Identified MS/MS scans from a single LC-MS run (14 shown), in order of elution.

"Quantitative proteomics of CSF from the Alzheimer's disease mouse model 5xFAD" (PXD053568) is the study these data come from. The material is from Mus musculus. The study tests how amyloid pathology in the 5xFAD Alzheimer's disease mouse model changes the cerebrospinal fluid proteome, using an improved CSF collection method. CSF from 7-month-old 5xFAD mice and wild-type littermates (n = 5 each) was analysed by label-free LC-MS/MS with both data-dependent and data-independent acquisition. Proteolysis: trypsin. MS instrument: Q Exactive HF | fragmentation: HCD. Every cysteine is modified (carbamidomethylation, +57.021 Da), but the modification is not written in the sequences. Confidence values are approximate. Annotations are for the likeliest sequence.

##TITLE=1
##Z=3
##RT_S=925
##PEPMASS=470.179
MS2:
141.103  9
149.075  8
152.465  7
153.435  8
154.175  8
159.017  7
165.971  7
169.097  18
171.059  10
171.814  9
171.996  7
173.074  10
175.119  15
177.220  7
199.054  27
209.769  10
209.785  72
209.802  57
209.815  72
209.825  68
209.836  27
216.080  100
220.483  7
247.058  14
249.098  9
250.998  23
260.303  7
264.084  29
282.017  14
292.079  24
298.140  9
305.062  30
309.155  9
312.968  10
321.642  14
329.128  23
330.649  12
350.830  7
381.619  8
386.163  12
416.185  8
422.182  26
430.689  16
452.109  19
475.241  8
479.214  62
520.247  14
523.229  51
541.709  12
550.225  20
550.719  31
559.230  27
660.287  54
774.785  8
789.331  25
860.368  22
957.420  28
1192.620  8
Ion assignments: y1 +R = 175.119, y3 +SC = 422.182, y4 +T = 523.229, y5 +H = 660.287, y5(2+) = 330.649, y6 +E = 789.331, y7 +A = 860.368, y7(2+) = 430.689, y8 +P = 957.420, y8(2+) = 479.214, y9(2+) +C = 559.230, b2 +CM = 292.079, b3 +C = 452.109, y5-H2O(2+) = 321.642, y6-H2O(2+) = 386.163, y9-H2O(2+) = 550.225, y9-NH3(2+) = 550.719, a2 = 264.084, PAE internal = 298.140, CPA internal = 329.128
Call: CMCPAEHTSCR (confident, 99%)
Calculated monoisotopic mass: 1407.5152 Da; Cleavages seen: 8 of 10; Stretches of unproven order: C1-M2, S9-C10

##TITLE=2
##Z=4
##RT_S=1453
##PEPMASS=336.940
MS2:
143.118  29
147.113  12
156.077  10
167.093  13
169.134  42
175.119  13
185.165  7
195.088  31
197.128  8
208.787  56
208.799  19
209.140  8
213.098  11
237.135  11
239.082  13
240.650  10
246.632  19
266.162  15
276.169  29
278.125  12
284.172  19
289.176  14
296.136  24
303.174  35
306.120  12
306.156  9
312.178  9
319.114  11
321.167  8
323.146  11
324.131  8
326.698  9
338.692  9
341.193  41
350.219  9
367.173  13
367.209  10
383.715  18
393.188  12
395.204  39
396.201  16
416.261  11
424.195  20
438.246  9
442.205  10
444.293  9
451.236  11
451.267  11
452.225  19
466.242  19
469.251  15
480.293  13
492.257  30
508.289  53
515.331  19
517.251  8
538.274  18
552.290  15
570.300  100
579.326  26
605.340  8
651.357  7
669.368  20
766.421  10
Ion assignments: y1 +K = 147.113, y2 +H = 284.172, y3 +G = 341.193, y4 +Q = 469.251, y5 +T = 570.300, y6 +V = 669.368, y7 +P = 766.421, y7(2+) = 383.715, b4 = 367.173, b5 +V = 466.242, b6 +L = 579.326, b7(2+) +P = 338.692, y2-H2O = 266.162, y4-NH3 = 452.225, y5-H2O = 552.290, y6-H2O = 651.357, a5 = 438.246, GTH-H2O internal = 278.125, GTH internal = 296.136, QGH internal = 323.146, HVL internal = 350.219, GTHV internal = 395.204, TQGH internal = 424.195, THVL internal = 451.267
Call: AGTHVLPVTQGHK (confident, 99%)
Calculated monoisotopic mass: 1343.7310 Da; Cleavages seen: 9 of 12; Stretches of unproven order: A1-H4

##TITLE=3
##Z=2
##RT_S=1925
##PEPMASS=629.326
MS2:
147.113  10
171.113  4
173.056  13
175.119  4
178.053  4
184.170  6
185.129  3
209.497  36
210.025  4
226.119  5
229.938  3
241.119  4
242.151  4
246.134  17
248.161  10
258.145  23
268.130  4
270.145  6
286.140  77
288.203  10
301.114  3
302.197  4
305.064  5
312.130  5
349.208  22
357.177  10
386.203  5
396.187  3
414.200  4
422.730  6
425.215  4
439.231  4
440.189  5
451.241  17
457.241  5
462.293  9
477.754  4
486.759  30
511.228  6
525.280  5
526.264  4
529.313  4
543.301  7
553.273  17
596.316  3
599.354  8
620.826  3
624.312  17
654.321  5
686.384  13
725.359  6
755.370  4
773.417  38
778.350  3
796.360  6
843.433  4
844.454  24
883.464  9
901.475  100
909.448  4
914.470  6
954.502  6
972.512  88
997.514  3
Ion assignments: y1 +K = 147.113, y2 +T = 248.161, y3 +T = 349.208, y4 +I = 462.293, y5 +H = 599.354, y6 +S = 686.384, y7 +S = 773.417, y8 +A = 844.454, y8(2+) = 422.730, y9 +G = 901.475, y9(2+) = 451.241, y10 +A = 972.512, y10(2+) = 486.759, y11(2+) +L = 543.301, b2 +DG = 173.056, b3 +L = 286.140, b4 +A = 357.177, b5 +G = 414.200, b9 = 796.360, b10 +I = 909.448, y9-H2O = 883.464, y10-H2O = 954.502, y10-H2O(2+) = 477.754, b3-H2O = 268.130, b5-H2O = 396.187, b9-H2O = 778.350, a3 = 258.145, a5 = 386.203, GL internal = 171.113, LA internal = 185.129, GLA internal = 242.151, SSH internal = 312.130, SSHI internal = 425.215, SHIT internal = 439.231
Call: DGLAGASSHITTK (confident, 99%)
Calculated monoisotopic mass: 1256.6361 Da; Cleavages seen: 11 of 12; Stretches of unproven order: D1-G2

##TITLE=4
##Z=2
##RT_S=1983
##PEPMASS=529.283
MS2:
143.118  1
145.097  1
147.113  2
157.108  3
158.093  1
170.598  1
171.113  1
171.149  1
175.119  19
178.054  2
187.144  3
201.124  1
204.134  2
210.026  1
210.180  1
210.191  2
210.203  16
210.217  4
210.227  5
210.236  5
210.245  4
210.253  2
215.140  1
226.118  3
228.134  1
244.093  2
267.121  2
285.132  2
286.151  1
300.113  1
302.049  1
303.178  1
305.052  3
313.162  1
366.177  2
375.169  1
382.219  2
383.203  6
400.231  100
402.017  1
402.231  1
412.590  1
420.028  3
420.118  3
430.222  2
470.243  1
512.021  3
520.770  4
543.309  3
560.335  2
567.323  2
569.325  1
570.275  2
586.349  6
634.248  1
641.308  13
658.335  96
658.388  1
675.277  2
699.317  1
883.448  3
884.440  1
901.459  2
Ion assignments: y1 +R = 175.119, y2 +Q = 303.178, y3 +P = 400.231, y7 = 901.459, b3 +RCL = 430.222, b4 +L = 543.309, b5 +D = 658.335, b7 +PQ = 883.448, y1-H2O = 157.108, y1-NH3 = 158.093, y2-NH3 = 286.151, y3-H2O = 382.219, y3-NH3 = 383.203, b2-NH3 = 300.113, b5-NH3 = 641.308, a3 = 402.231, precursor-NH3(2+) = 520.770, PQ internal = 226.118
Call: RCLLDPQR (confident, 99%)
Calculated monoisotopic mass: 1056.5498 Da; Cleavages seen: 6 of 7; Stretches of unproven order: C2-L3

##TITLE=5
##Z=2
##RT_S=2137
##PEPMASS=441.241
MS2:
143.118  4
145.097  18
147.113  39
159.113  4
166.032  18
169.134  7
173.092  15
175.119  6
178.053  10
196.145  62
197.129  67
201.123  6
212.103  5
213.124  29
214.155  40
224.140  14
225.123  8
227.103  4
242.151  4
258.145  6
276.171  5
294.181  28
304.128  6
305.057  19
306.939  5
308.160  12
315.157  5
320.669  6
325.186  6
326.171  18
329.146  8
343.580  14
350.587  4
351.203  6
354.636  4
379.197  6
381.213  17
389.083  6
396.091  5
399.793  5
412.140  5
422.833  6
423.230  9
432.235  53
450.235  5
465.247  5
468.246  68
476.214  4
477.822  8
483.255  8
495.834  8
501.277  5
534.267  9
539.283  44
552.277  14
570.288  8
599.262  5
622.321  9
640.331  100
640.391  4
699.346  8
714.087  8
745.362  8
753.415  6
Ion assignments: y1 +K = 147.113, y2 +F = 294.181, y3 +S = 381.213, y4 +S = 468.246, y5 +A = 539.283, y6 +T = 640.331, y6(2+) = 320.669, y7 +I = 753.415, b2 +QI = 242.151, y2-H2O = 276.171, y4-H2O = 450.235, y6-H2O = 622.321, b2-H2O = 224.140, b2-NH3 = 225.123, b3-H2O = 325.186, b3-NH3 = 326.171, b5-H2O = 483.255, b6-H2O = 570.288, a2 = 214.155, precursor-H2O(2+) = 432.235, TA-CO internal = 145.097, TA internal = 173.092
Call: QITASSFK (confident, 99%)
Calculated monoisotopic mass: 880.4654 Da; Cleavages seen: 7 of 7; Stretches of unproven order: none

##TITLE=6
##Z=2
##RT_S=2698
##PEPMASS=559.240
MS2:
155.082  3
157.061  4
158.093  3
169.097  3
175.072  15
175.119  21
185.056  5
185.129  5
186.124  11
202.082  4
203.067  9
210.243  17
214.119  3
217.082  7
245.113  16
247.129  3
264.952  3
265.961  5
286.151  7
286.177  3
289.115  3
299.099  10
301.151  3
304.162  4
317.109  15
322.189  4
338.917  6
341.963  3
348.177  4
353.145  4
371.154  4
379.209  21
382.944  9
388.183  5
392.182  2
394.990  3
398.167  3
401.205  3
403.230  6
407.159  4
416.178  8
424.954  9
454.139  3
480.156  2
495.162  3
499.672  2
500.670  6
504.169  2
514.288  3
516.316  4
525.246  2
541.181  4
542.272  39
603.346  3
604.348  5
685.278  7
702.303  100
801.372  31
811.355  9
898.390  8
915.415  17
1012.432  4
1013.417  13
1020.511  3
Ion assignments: y1 +R = 175.119, y2 +F = 322.189, y3 +G = 379.209, y4 +Y = 542.272, y5 +C = 702.303, y6 +V = 801.372, y7 +N = 915.415, b2 +DS = 203.067, b3 +N = 317.109, b4 +V = 416.178, y1-NH3 = 158.093, y4-NH3 = 525.246, y5-NH3 = 685.278, y7-NH3 = 898.390, b2-H2O = 185.056, b3-H2O = 299.099, b4-H2O = 398.167, a2 = 175.072, a3 = 289.115, a4 = 388.183, NV-CO internal = 186.124, SN internal = 202.082, NV internal = 214.119, SNV internal = 301.151
Call: DSNVCYGFR (confident, 99%)
Calculated monoisotopic mass: 1116.4658 Da; Cleavages seen: 7 of 8; Stretches of unproven order: D1-S2

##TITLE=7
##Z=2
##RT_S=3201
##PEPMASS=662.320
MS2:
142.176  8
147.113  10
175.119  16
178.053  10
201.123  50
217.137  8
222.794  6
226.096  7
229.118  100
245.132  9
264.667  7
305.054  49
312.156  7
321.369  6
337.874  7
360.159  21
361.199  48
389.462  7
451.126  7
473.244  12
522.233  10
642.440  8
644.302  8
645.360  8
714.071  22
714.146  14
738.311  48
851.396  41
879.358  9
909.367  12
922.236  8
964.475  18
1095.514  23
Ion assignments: y1 +K = 147.113, y4 +SCQ = 522.233, y6 +SE = 738.311, y7 +I = 851.396, y8 +L = 964.475, y9 +M = 1095.514, b2 +VE = 229.118, b3 +M = 360.159, b4 +L = 473.244, a2 = 201.123, ML-CO internal = 217.137, ML internal = 245.132
Call: VEMLISESCQK (confident, 99%)
Calculated monoisotopic mass: 1322.6210 Da; Cleavages seen: 6 of 10; Stretches of unproven order: V1-E2, S6-E7, S8-Q10

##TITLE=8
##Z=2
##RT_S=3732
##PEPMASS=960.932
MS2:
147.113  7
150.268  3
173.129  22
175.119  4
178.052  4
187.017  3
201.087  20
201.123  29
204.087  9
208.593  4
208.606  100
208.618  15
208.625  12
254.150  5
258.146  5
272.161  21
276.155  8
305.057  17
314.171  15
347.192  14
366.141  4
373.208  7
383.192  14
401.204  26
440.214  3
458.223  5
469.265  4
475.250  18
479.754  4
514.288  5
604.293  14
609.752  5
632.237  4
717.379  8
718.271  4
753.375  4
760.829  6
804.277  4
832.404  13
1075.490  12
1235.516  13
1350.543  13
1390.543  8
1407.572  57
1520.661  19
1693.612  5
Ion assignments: y1 +K = 147.113, y2 +E = 276.155, y3 +A = 347.192, y4 +Q = 475.250, y5 +E = 604.293, y6 +L = 717.379, y7 +D = 832.404, y9 +NE = 1075.490, y10 +C = 1235.516, y11 +D = 1350.543, y12 +G = 1407.572, y13 +L = 1520.661, y13(2+) = 760.829, b2 +SL = 201.123, b3 +A = 272.161, b4 +E = 401.204, b5 +L = 514.288, y2-H2O = 258.146, y4-NH3 = 458.223, y10-NH3(2+) = 609.752, y12-NH3 = 1390.543, b3-H2O = 254.150, b4-H2O = 383.192, a2 = 173.129, a4 = 373.208, AE internal = 201.087, LAE internal = 314.171
Call: SLAELGDCNEDLEQAEK (confident, 99%)
Calculated monoisotopic mass: 1919.8419 Da; Cleavages seen: 14 of 16; Stretches of unproven order: S1-L2, N9-E10

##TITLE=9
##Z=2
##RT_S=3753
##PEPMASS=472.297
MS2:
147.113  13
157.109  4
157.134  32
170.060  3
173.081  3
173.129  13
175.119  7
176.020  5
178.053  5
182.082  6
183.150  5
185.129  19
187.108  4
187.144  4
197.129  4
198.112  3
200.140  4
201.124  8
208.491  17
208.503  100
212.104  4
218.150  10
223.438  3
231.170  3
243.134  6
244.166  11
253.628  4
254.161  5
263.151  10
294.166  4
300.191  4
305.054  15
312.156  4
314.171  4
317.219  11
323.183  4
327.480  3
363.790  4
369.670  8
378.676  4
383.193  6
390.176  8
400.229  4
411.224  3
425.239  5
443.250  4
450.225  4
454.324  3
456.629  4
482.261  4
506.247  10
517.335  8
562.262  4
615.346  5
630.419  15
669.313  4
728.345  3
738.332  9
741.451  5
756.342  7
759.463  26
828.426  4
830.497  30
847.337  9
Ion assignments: y1 +K = 147.113, y2 +A = 218.150, y3 +V = 317.219, y5 +SI = 517.335, y6 +L = 630.419, y7 +E = 759.463, y8 +A = 830.497, b2 +IA = 185.129, b3 +E = 314.171, y2-H2O = 200.140, y2-NH3 = 201.124, y3-NH3 = 300.191, y7-H2O = 741.451, a2 = 157.134, ELSI internal = 443.250
Call: IAELSIVAK (confident, 99%)
Calculated monoisotopic mass: 942.5750 Da; Cleavages seen: 7 of 8; Stretches of unproven order: S5-I6

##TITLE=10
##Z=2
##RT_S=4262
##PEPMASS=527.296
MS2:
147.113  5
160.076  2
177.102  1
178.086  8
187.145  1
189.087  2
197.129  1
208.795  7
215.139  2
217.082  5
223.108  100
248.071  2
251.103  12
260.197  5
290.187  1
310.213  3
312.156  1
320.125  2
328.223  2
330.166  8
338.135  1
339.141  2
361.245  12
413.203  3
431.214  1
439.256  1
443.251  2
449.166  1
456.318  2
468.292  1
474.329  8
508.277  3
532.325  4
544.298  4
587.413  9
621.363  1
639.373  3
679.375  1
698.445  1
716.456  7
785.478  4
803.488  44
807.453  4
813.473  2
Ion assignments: y1 +K = 147.113, y2 +L = 260.197, y3 +T = 361.245, y4 +L = 474.329, y5 +I = 587.413, y6 +E = 716.456, y7 +S = 803.488, b2 +SY = 251.103, b3 +S = 338.135, y4-H2O = 456.318, y6-H2O = 698.445, y7-H2O = 785.478, b3-H2O = 320.125, b4-H2O = 449.166, a2 = 223.108, LT-CO internal = 187.145, SE-CO internal = 189.087, LT-H2O internal = 197.129, LT internal = 215.139, SE internal = 217.082, ILT-H2O internal = 310.213, SEI-H2O internal = 312.156, ILT internal = 328.223, SEI internal = 330.166, SEIL internal = 443.251
Call: SYSEILTLK (confident, 99%)
Calculated monoisotopic mass: 1052.5754 Da; Cleavages seen: 7 of 8; Stretches of unproven order: S1-Y2

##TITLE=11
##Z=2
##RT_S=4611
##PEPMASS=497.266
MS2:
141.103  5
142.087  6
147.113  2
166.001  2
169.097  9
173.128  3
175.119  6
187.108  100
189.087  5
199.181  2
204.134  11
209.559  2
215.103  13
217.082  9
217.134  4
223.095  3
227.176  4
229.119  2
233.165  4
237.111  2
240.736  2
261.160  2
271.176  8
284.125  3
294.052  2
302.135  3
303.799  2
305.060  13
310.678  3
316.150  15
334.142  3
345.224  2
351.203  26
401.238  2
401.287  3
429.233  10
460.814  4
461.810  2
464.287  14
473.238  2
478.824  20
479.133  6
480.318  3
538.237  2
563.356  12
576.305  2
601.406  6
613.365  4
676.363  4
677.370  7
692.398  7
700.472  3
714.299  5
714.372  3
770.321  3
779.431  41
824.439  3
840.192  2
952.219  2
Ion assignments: y1 +K = 147.113, y2 +G = 204.134, y3 +F = 351.203, y4 +L = 464.287, y5 +V = 563.356, y6 +E = 692.398, y7 +S = 779.431, b2 +DV = 215.103, b3 +S = 302.135, b3-H2O = 284.125, a2 = 187.108, SE-CO internal = 189.087, SE internal = 217.082, EV internal = 229.119, LF-CO internal = 233.165, LF internal = 261.160, VSE internal = 316.150, SEVL internal = 429.233
Call: DVSEVLFGK (confident, 99%)
Calculated monoisotopic mass: 992.5179 Da; Cleavages seen: 7 of 8; Stretches of unproven order: D1-V2

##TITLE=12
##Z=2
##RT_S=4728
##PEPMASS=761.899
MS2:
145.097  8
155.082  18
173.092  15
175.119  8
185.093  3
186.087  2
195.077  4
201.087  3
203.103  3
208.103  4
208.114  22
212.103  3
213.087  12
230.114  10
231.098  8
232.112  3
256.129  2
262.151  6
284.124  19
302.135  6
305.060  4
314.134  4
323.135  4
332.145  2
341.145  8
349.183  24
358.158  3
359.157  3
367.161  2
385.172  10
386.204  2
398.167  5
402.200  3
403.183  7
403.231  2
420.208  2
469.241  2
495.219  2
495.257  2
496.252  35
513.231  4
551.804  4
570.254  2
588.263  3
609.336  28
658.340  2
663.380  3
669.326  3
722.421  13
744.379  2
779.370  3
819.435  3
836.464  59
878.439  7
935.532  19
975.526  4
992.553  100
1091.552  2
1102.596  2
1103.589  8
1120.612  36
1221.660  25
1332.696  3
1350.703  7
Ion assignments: y1 +R = 175.119, y2 +S = 262.151, y3 +S = 349.183, y4 +F = 496.252, y5 +L = 609.336, y6 +L = 722.421, y7 +N = 836.464, y8 +V = 935.532, y9 +G = 992.553, y10 +Q = 1120.612, y11 +T = 1221.660, y12 +E = 1350.703, b2 +AT = 173.092, b3 +E = 302.135, b4 +T = 403.183, b6 +QG = 588.263, y7-NH3 = 819.435, y9-NH3 = 975.526, y10-H2O = 1102.596, y10-NH3 = 1103.589, y10-H2O(2+) = 551.804, y12-H2O = 1332.696, b2-H2O = 155.082, b3-H2O = 284.124, b4-H2O = 385.172, b5-H2O = 513.231, b6-H2O = 570.254, b7-H2O = 669.326, a2 = 145.097, QG internal = 186.087, TE-CO internal = 203.103, TQ-H2O internal = 212.103, TE-H2O internal = 213.087, TQ internal = 230.114, TE internal = 231.098, TET-H2O internal = 314.134, TET internal = 332.145, ETQ-H2O internal = 341.145, ETQ internal = 359.157, TQGV internal = 386.204
Call: ATETQGVNLLFSSR (confident, 99%)
Calculated monoisotopic mass: 1521.7787 Da; Cleavages seen: 12 of 13; Stretches of unproven order: A1-T2

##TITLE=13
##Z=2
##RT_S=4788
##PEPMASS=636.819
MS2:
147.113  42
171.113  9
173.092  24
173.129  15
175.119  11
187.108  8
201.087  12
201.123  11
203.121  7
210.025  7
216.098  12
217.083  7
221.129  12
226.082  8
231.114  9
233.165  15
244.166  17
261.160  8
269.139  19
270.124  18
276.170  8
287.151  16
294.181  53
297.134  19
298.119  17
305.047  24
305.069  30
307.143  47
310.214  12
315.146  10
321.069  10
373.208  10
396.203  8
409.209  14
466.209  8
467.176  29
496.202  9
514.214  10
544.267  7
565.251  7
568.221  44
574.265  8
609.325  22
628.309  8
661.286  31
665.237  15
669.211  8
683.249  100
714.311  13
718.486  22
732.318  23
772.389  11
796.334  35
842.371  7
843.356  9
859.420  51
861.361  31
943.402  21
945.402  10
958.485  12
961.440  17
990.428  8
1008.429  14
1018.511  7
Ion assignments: y1 +K = 147.113, y2 +F = 294.181, y3 +D = 409.209, y5 +TV = 609.325, y6 +Y = 772.389, y7 +S = 859.420, y8 +V = 958.485, b2 +QW = 315.146, y2-H2O = 276.170, b2-H2O = 297.134, b2-NH3 = 298.119, b3-H2O = 396.203, b8-H2O = 961.440, a2 = 287.151, precursor-NH3(2+) = 628.309
Call: QWVSYTVDFK (confident, 99%)
Calculated monoisotopic mass: 1271.6186 Da; Cleavages seen: 7 of 9; Stretches of unproven order: Q1-W2, T6-V7

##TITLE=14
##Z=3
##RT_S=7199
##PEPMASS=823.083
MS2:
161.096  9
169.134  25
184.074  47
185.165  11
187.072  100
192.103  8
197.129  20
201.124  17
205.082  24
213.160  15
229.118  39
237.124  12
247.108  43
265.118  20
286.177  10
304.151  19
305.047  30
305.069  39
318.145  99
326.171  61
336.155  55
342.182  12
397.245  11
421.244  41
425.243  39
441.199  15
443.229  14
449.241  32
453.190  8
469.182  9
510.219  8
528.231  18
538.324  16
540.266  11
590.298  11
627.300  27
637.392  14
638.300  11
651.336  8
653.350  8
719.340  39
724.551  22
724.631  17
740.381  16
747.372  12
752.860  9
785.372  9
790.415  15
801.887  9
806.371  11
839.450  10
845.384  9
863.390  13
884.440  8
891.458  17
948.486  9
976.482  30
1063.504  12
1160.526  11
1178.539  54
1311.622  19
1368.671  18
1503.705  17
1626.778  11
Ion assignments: y2 +EG = 205.082, y3 +V = 304.151, b2 +YT = 265.118, b3 +A = 336.155, b4 +L = 449.241, b7 +PPF = 790.415, b8 +T = 891.458, b12 = 1311.622, b15 +ISD = 1626.778, y2-H2O = 187.072, b2-H2O = 247.108, b3-H2O = 318.145, a2 = 237.124, a4 = 421.244, TAL internal = 286.177, PVE internal = 326.171, PPF internal = 342.182, PVEV internal = 425.243, DPVE internal = 441.199, PPFT internal = 443.229, PVEVI internal = 538.324, PPFTF internal = 590.298, PVEVIV internal = 637.392, PPFTFE internal = 719.340
Call: YTALPPFTFESGISDPVEVIVEG (probable, 90%)
Calculated monoisotopic mass: 2466.2206 Da; Cleavages seen: 9 of 22; Stretches of unproven order: Y1-T2, P5-F7, F9-G12, I13-D15, P16-I20, E22-G23